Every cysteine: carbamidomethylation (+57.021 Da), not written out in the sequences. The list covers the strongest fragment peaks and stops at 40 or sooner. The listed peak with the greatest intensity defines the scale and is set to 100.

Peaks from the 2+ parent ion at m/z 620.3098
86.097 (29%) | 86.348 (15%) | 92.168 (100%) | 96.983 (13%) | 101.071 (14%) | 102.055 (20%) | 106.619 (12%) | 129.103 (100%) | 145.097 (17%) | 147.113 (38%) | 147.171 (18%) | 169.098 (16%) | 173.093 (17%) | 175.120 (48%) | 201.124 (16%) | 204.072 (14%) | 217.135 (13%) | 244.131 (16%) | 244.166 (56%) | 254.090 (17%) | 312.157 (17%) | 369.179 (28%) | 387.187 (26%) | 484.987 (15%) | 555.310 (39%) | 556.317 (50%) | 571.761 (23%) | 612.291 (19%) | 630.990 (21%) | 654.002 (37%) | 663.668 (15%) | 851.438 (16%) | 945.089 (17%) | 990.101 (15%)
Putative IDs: none found

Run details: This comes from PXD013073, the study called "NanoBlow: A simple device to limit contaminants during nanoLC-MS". Organism of origin: Mus musculus. Experimental condition: material: brain tryptic digest; dose: 100 ng peptide injected. Enzyme: trypsin. Which instrument and fragmentation? Q Exactive and HCD.